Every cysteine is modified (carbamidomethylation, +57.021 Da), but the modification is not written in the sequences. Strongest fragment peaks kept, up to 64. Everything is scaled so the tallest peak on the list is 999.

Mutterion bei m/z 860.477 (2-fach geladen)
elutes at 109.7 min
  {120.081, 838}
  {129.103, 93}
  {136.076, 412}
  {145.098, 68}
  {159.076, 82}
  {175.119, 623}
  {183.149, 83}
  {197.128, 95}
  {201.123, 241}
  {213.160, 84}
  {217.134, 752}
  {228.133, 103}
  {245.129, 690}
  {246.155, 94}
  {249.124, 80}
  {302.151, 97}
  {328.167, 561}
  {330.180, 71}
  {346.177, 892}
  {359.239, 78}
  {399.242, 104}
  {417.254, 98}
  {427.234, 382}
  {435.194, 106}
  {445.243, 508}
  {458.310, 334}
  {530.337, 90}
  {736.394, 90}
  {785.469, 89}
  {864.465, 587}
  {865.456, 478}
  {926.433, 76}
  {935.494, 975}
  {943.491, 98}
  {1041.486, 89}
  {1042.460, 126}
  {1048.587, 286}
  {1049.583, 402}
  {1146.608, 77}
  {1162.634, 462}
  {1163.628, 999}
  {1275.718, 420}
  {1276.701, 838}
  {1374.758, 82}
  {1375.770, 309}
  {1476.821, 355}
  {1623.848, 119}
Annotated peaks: y1 +R (175.119); y2 +A (246.155); y3 +I (359.239); y4 +V (458.310); y6 +YD (736.394); y8 +GA (864.465); y9 +A (935.494); y10 +L (1048.587); y11 +N (1162.634); y12 +L (1275.718); y13 +V (1374.758); b2 +PF (245.129); b3 +T (346.177); b4 +V (445.243); b7 +LNL (785.469); b3-H2O (328.167); b4-H2O (427.234); a2 (217.134); int. TV (201.123); int. VL (213.160); int. LN (228.133); int. FT (249.124); immonium F (120.081); immonium Y (136.076)
Plausible peptides: {"PFTVLNLAGAYDVIAR": "99%"}
Chemical formula: C80H126N20O22; Theoretical neutral mass: 1718.9356 Da; Intensity explained: 66%; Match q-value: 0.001; Source protein: 30S ribosomal protein S9 (rpsI, A0ACD4B938); Position in protein: 81-96; Neutral mass: 1718.939 Da; Cleavage: one end was not made by the enzyme

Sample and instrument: Organism of origin: Microbacterium sp. Conditions of this sample: strain: HG3. Cleaved with trypsin. The mass spectrometer was Q Exactive HF.